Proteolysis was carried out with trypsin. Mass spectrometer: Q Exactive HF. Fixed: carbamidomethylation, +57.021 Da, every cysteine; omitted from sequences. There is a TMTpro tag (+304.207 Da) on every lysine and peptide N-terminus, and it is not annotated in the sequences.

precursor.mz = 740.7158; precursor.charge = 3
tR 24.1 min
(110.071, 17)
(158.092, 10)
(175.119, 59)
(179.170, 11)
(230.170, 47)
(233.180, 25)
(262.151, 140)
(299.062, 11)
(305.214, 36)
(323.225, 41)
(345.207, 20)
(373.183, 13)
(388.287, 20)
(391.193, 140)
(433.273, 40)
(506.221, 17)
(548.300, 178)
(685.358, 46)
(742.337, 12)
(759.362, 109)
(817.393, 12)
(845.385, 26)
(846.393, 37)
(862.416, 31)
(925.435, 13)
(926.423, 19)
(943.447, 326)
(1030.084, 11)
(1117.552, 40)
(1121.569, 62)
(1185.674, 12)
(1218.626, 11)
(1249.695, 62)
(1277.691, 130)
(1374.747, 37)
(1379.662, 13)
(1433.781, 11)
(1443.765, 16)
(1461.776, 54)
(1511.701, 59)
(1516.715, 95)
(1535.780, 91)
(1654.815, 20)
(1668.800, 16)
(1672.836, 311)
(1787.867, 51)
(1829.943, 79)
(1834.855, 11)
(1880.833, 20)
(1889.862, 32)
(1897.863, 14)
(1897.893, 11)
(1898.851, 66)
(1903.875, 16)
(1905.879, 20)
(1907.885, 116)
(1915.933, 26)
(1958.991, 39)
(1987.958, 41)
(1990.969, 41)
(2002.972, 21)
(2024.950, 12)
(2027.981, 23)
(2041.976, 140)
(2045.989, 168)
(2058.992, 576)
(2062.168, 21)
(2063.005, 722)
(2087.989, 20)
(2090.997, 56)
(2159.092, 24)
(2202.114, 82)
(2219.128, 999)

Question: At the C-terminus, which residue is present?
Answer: Arginine (R)

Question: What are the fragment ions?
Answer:
  175.119 y1
  262.151 y2
  391.193 y3
  506.221 y4
  759.362 y7
  846.393 y8
  943.447 y9
  1535.780 y11
  1672.836 y12
  1787.867 y13
  433.273 b1
  548.300 b2
  685.358 b3
  845.385 b4
  1277.691 b5
  1374.747 b6
  1461.776 b7
  1829.943 b11
  1958.991 b12
  158.092 y1-NH3
  373.183 y3-H2O
  742.337 y7-NH3
  925.435 y9-H2O
  926.423 y9-NH3
  1654.815 y12-H2O
  1443.765 b7-H2O
  817.393 a4
  1249.695 a5
  1433.781 a7
  110.071 immonium H
  305.214 whole tag

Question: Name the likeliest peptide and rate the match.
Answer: QDHCKPSPGVN[Deamidated]ESR, probability 99%

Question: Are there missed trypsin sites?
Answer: None were missed.

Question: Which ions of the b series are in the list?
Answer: b1, b2, b3, b4, b5, b6, b7, b11 and b12.

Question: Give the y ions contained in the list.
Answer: y1, y2, y3, y4, y7, y8, y9, y11, y12 and y13.